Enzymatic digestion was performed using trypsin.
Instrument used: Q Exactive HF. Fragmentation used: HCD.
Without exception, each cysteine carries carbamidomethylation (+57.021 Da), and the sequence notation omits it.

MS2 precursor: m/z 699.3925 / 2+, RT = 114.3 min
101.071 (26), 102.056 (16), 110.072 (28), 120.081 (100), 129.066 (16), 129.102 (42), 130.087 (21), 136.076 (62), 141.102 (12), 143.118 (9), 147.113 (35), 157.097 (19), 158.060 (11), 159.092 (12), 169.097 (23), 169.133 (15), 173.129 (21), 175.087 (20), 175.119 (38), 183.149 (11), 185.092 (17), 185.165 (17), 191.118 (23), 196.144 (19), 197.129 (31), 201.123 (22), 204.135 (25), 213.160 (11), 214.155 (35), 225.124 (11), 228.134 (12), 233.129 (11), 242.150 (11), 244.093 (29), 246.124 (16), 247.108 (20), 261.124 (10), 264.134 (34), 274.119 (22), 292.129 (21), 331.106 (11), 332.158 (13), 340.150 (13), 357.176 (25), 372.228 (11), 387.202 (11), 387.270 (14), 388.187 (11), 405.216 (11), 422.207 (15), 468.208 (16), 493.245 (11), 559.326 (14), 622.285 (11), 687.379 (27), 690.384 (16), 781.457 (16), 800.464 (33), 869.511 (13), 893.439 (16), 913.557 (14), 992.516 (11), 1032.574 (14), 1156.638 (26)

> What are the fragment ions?
y1 = 175.119; a2 = 214.155; y7 = 800.464; y6 = 687.379; y10 = 1156.638; a1 = 101.071; b3 = 357.176; b4-NH3 = 468.208; precursor-H2O^2 = 690.384; y5 = 559.326; y3 = 387.270; y8 = 913.557; b3-NH3 = 340.150; b2 = 242.150; b2-NH3 = 225.124

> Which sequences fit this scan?
QIDQLIQGDVIR
Est. probability: 99%
Competing matches: -
Probable co-eluting peptide: QYIVTAVEASMGK (2+, m/z 698.86): y1 = 147.113; y2 = 204.135; b2 = 292.129; b3 = 405.216; y4 = 422.207; y5 = 493.245; y6 = 622.285; y9 = 893.439; y10 = 992.516